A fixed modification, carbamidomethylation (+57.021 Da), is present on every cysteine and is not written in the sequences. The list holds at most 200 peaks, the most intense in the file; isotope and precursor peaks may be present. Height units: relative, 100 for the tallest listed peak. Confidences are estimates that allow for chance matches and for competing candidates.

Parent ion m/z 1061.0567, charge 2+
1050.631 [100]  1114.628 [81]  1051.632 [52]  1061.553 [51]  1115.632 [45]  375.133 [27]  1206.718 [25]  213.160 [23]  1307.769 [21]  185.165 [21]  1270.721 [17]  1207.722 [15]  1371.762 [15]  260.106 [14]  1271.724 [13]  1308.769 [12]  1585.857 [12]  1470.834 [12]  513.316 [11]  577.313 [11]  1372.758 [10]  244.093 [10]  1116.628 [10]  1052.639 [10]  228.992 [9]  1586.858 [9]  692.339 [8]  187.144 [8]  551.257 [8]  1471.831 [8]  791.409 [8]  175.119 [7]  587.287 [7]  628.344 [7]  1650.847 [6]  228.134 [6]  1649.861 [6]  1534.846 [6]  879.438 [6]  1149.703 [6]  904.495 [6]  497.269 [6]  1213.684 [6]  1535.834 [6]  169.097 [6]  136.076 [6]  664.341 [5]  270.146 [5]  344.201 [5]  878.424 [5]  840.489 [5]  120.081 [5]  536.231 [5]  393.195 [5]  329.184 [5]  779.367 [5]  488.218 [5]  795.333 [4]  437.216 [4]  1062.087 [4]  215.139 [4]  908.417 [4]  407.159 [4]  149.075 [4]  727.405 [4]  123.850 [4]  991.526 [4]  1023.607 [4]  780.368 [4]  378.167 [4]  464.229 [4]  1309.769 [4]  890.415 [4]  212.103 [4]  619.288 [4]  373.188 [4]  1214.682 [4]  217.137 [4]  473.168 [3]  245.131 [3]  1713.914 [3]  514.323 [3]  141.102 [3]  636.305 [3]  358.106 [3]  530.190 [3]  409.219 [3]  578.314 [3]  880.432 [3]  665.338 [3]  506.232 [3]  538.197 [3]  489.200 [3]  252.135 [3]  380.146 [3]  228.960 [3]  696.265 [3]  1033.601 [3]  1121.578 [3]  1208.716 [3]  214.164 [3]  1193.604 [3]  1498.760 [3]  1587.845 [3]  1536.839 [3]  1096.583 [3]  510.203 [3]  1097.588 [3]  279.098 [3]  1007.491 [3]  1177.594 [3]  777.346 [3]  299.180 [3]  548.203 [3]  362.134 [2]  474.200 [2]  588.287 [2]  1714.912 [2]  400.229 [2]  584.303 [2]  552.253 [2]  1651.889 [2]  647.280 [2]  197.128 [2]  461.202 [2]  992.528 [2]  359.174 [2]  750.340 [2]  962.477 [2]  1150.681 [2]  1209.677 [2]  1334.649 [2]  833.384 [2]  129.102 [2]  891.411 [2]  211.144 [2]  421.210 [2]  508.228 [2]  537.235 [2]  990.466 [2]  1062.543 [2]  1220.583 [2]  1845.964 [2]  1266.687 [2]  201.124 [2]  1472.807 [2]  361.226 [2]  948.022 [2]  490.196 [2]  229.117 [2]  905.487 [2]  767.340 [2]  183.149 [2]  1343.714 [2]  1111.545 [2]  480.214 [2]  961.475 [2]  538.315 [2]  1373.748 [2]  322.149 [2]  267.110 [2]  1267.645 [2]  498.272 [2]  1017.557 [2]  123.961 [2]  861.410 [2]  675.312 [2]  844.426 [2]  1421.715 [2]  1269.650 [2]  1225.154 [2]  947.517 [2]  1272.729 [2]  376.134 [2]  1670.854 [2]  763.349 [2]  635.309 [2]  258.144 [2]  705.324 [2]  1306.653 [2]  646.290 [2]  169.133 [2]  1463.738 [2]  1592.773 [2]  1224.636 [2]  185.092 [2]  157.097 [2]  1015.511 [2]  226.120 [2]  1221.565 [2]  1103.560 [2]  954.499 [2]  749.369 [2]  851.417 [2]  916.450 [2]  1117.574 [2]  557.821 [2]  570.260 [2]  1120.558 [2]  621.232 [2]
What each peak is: 175.12 y1, 322.15 y2, 393.20 y3, 464.23 y4, 577.31 y5, 692.34 y6, 791.41 y7, 904.50 y8, 1114.63 y10, 557.82 y10(2+), 1213.68 y11, 1270.72 y12, 1371.76 y13, 1534.85 y14, 1649.86 y15, 213.16 b2, 344.20 b3, 587.29 b5, 750.34 b6, 908.42 b8, 1007.49 b9, 400.23 y4-CH4SO, 513.32 y5-CH4SO, 628.34 y6-CH4SO, 675.31 y6-NH3, 840.49 y8-CH4SO, 1050.63 y10-CH4SO, 1149.70 y11-CH4SO, 1206.72 y12-CH4SO, 1307.77 y13-CH4SO, 1470.83 y14-CH4SO, 1585.86 y15-CH4SO, 1713.91 y16-CH4SO, 570.26 b5-NH3, 833.38 b7-H2O, 890.42 b8-H2O, 990.47 b9-NH3, 185.17 a2, 258.14 internal TGV, 362.13 internal DYT-H2O, 373.19 internal IMQ, 375.13 internal MQD, 380.15 internal DYT, 407.16 internal QDY, 421.21 internal YTGV, 488.22 internal IMQD, 538.20 internal MQDY, 136.08 imm(Y), 214.16 b2+i, 376.13 internal MQD+i, 514.32 y5-CH4SO+i, 578.31 y5+i, 588.29 b5+i, 891.41 b8-H2O+i, 1051.63 y10-CH4SO+i, 1052.64 y10-CH4SO+2i, 1115.63 y10+i, 1116.63 y10+2i, 1207.72 y12-CH4SO+i, 1208.72 y12-CH4SO+2i, 1214.68 y11+i, 1271.72 y12+i, 1272.73 y12+2i, 1308.77 y13-CH4SO+i, 1309.77 y13-CH4SO+2i, 1372.76 y13+i, 1471.83 y14-CH4SO+i, 1586.86 y15-CH4SO+i, 1714.91 y16-CH4SO+i
First choice: VIMQDYTGVPLLVDLAAM(+15.99)R (confidence 0.99)
Mods: oxidation on M18 | Formula: C94H157N23O28S2 | Theoretical neutral mass: 2120.1010 Da | Measured neutral mass: 2120.099 Da | Order taken from the database: V1-I2, P10-L11

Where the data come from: Experimental condition: organism: Metallosphaera javensis; material: whole cells; treatment: none (host monoculture). The protease used was trypsin. Instrument used: Orbitrap Exploris 480. Fragmentation used: HCD.